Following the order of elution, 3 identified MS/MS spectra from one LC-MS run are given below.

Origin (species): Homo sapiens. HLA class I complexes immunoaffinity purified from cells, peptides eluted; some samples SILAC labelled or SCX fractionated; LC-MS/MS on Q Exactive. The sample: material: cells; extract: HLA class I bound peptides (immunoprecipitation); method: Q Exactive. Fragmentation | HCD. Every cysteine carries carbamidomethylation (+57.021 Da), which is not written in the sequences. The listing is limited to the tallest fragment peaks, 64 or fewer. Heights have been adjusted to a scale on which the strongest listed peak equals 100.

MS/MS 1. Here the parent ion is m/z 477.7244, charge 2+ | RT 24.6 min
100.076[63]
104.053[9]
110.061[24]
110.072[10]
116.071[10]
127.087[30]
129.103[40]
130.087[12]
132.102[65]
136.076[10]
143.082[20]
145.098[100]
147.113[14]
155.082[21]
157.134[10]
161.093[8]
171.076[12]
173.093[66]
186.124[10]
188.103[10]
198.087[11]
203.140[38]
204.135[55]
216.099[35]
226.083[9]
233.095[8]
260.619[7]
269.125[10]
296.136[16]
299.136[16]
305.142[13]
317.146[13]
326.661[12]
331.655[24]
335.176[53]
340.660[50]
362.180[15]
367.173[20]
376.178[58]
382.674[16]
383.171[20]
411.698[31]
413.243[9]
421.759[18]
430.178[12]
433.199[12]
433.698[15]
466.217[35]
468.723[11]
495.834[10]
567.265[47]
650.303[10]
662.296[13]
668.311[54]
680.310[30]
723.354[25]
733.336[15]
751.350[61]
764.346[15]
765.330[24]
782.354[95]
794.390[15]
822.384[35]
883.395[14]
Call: ATNTTMMGK, confident
Modifications: none
Calculated monoisotopic mass: 953.4310 Da
Intensity explained: 51%
Taxon: Homo sapiens
Peak identities:
100.076[63] [none]
104.053[9] [imm. M]
110.061[24] [none]
110.072[10] [none]
116.071[10] [none]
127.087[30] [none]
129.103[40] [y1-H2O]
130.087[12] [y1-NH3]
132.102[65] [none]
136.076[10] [none]
143.082[20] [none]
145.098[100] [a2]
147.113[14] [y1]
155.082[21] [b2-H2O]
157.134[10] [none]
161.093[8] [none]
171.076[12] [none]
173.093[66] [b2]
186.124[10] [y2-H2O]
188.103[10] [internal TN-CO]
198.087[11] [internal TN-H2O]
203.140[38] [none]
204.135[55] [y2]
216.099[35] [internal TN]
226.083[9] [none]
233.095[8] [internal TM]
260.619[7] [none]
269.125[10] [b3-H2O]
296.136[16] [none]
299.136[16] [internal TNT-H2O]
305.142[13] [none]
317.146[13] [internal TNT]
326.661[12] [none]
331.655[24] [none]
335.176[53] [y3]
340.660[50] [none]
362.180[15] [none]
367.173[20] [none]
376.178[58] [none]
382.674[16] [y7-H2O²⁺]
383.171[20] [y7-NH3²⁺]
411.698[31] [none]
413.243[9] [none]
421.759[18] [none]
430.178[12] [none]
433.199[12] [y8-H2O²⁺]
433.698[15] [none]
466.217[35] [y4]
468.723[11] [precursor-H2O²⁺]
495.834[10] [none]
567.265[47] [y5]
650.303[10] [y6-H2O]
662.296[13] [none]
668.311[54] [y6]
680.310[30] [none]
723.354[25] [none]
733.336[15] [none]
751.350[61] [none]
764.346[15] [y7-H2O]
765.330[24] [y7-NH3]
782.354[95] [y7]
794.390[15] [none]
822.384[35] [none]
883.395[14] [y8]

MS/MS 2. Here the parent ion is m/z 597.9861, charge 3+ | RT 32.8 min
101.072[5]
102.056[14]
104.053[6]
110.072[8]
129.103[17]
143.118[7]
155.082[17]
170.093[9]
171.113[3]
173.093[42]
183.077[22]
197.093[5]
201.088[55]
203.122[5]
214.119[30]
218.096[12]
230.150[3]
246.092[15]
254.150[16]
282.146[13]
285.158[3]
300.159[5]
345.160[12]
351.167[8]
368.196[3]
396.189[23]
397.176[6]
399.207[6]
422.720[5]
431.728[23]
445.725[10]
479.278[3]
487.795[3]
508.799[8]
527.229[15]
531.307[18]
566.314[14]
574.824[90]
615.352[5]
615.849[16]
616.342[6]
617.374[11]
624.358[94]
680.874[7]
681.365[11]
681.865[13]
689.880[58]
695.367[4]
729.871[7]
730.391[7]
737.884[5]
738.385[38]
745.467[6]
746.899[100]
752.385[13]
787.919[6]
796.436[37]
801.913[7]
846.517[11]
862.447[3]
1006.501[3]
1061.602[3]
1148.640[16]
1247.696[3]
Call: EAVNMVSSQTKTVRKN, confident
Modifications: none
Calculated monoisotopic mass: 1790.9309 Da
Intensity explained: 81%
Taxon: Homo sapiens
Peak identities:
101.072[5] [imm. Q]
102.056[14] [a1]
104.053[6] [imm. M]
110.072[8] [none]
129.103[17] [none]
143.118[7] [internal AV-CO]
155.082[17] [none]
170.093[9] [none]
171.113[3] [internal AV]
173.093[42] [a2]
183.077[22] [b2-H2O]
197.093[5] [none]
201.088[55] [b2]
203.122[5] [none]
214.119[30] [internal VN]
218.096[12] [internal NM-CO]
230.150[3] [internal TK]
246.092[15] [internal NM]
254.150[16] [none]
282.146[13] [b3-H2O]
285.158[3] [internal AVN]
300.159[5] [b3]
345.160[12] [internal VNM]
351.167[8] [none]
368.196[3] [none]
396.189[23] [b4-H2O]
397.176[6] [b4-NH3]
399.207[6] [none]
422.720[5] [none]
431.728[23] [none]
445.725[10] [none]
479.278[3] [y8-NH3²⁺]
487.795[3] [y8²⁺]
508.799[8] [none]
527.229[15] [b5-H2O]
531.307[18] [y9²⁺]
566.314[14] [y10-NH3²⁺]
574.824[90] [y10²⁺]
615.352[5] [y11-H2O²⁺]
615.849[16] [y11-NH3²⁺]
616.342[6] [none]
617.374[11] [y5]
624.358[94] [y11²⁺]
680.874[7] [y12-H2O²⁺]
681.365[11] [y12-NH3²⁺]
681.865[13] [y12-NH3²⁺ iso1]
689.880[58] [y12²⁺]
695.367[4] [none]
729.871[7] [none]
730.391[7] [none]
737.884[5] [none]
738.385[38] [y13-NH3²⁺]
745.467[6] [y6]
746.899[100] [y13²⁺]
752.385[13] [none]
787.919[6] [y14-NH3²⁺]
796.436[37] [y14²⁺]
801.913[7] [none]
846.517[11] [y7]
862.447[3] [none]
1006.501[3] [none]
1061.602[3] [y9]
1148.640[16] [y10]
1247.696[3] [none]

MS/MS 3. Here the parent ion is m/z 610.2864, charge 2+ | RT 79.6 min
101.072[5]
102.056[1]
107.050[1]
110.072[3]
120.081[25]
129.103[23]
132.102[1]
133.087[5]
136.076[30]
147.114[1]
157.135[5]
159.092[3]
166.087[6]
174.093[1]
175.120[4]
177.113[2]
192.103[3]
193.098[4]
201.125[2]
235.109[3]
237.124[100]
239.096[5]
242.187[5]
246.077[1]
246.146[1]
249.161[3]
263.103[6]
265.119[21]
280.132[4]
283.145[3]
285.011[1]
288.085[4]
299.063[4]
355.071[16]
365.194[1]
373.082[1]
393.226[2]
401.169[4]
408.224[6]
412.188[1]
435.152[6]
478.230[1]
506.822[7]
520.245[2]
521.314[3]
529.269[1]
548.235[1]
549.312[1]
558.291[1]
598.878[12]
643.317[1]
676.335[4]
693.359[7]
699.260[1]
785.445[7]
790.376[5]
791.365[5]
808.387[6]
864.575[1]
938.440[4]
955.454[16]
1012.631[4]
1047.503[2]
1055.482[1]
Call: TYFN[+0.9840]GDLKNF, confident
Modifications: deamidation on N4
Calculated monoisotopic mass: 1218.5557 Da
Intensity explained: 63%
Taxon: Homo sapiens
Peak identities:
101.072[5] [none]
102.056[1] [none]
107.050[1] [none]
110.072[3] [none]
120.081[25] [imm. F]
129.103[23] [none]
132.102[1] [none]
133.087[5] [none]
136.076[30] [imm. Y]
147.114[1] [none]
157.135[5] [none]
159.092[3] [none]
166.087[6] [y1]
174.093[1] [none]
175.120[4] [none]
177.113[2] [none]
192.103[3] [none]
193.098[4] [none]
201.125[2] [none]
235.109[3] [none]
237.124[100] [a2]
239.096[5] [none]
242.187[5] [internal LK]
246.077[1] [none]
246.146[1] [none]
249.161[3] [none]
263.103[6] [y2-NH3]
265.119[21] [b2]
280.132[4] [y2]
283.145[3] [none]
285.011[1] [none]
288.085[4] [internal N[+0.9840]GD]
299.063[4] [none]
355.071[16] [none]
365.194[1] [none]
373.082[1] [none]
393.226[2] [none]
401.169[4] [internal N[+0.9840]GDL]
408.224[6] [y3]
412.188[1] [b3]
435.152[6] [internal FN[+0.9840]GD]
478.230[1] [y8²⁺]
506.822[7] [none]
520.245[2] [none]
521.314[3] [y4]
529.269[1] [none]
548.235[1] [none]
549.312[1] [none]
558.291[1] [none]
598.878[12] [none]
643.317[1] [none]
676.335[4] [y6-NH3]
693.359[7] [y6]
699.260[1] [b6]
785.445[7] [none]
790.376[5] [y7-H2O]
791.365[5] [y7-NH3]
808.387[6] [y7]
864.575[1] [none]
938.440[4] [none]
955.454[16] [y8]
1012.631[4] [none]
1047.503[2] [none]
1055.482[1] [none]